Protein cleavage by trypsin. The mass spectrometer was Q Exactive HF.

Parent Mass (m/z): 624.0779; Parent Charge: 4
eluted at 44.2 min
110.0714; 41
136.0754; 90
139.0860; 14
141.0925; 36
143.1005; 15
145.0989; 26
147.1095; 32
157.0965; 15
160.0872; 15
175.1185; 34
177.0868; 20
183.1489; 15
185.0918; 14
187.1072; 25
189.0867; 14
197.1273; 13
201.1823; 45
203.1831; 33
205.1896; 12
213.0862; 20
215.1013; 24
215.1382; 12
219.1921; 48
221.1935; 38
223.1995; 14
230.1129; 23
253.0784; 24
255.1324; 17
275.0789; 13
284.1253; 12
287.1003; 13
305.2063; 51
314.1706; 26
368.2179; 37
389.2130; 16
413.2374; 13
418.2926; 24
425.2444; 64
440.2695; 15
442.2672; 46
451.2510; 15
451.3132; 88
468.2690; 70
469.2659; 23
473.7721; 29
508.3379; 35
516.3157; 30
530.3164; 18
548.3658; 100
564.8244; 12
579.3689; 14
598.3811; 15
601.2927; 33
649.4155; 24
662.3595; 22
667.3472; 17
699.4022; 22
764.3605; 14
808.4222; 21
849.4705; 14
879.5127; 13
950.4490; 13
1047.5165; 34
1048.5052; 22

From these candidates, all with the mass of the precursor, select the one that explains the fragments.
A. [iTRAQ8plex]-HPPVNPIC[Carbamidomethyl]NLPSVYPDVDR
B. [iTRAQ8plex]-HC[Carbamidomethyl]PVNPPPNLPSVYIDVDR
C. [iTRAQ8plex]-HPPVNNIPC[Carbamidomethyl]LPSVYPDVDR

The answer is [iTRAQ8plex]-HPPVNPIC[Carbamidomethyl]NLPSVYPDVDR, option A.

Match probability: 0.99
Ions assigned:
175.1185 y1+
389.2130 y3+
601.2927 y5+
764.3605 y6+
950.4490 y8+
1047.5165 y9+
442.2672 b1+
425.2444 b5++
473.7721 b6++
530.3164 b7++
667.3472 b9++
110.0714 imm. H
136.0754 imm. Y